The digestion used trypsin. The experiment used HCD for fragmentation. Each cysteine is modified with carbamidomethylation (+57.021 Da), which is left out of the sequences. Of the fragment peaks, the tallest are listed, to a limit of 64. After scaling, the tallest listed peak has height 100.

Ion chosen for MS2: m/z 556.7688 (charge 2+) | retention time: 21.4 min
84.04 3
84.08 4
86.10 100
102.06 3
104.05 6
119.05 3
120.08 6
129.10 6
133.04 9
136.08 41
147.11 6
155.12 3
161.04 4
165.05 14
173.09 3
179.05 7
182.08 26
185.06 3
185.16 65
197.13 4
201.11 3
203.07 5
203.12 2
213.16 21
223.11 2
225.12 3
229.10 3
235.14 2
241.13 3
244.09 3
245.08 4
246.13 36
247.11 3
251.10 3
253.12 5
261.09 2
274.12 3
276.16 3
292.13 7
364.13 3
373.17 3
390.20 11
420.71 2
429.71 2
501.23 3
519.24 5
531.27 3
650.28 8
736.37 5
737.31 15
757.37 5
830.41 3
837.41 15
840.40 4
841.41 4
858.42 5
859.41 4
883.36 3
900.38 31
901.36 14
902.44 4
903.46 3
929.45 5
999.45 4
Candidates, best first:
- IVYSMENEK	99%
Chemical formula: C48H77N11O17S | Monoisotopic mass: 1111.5220 Da | Mass error: +1.0 ppm | Cleavage: one end was not made by the enzyme | Residues the ladder does not order: none
Assignments: 147.11 is y1; 276.16 is y2; 390.20 is y3; 519.24 is y4; 650.28 is y5; 737.31 is y6; 900.38 is y7; 999.45 is y8; 213.16 is b2; 129.10 is y1-H2O; 373.17 is y3-NH3; 501.23 is y4-H2O; 883.36 is y7-NH3; 185.16 is a2; 223.11 is YS-CO internal; 244.09 is EN internal; 251.10 is YS internal; 261.09 is ME internal; 84.04 is imm E-H2O; 84.08 is imm K-NH3; 86.10 is imm L/I; 102.06 is imm E; 104.05 is imm M; 136.08 is imm Y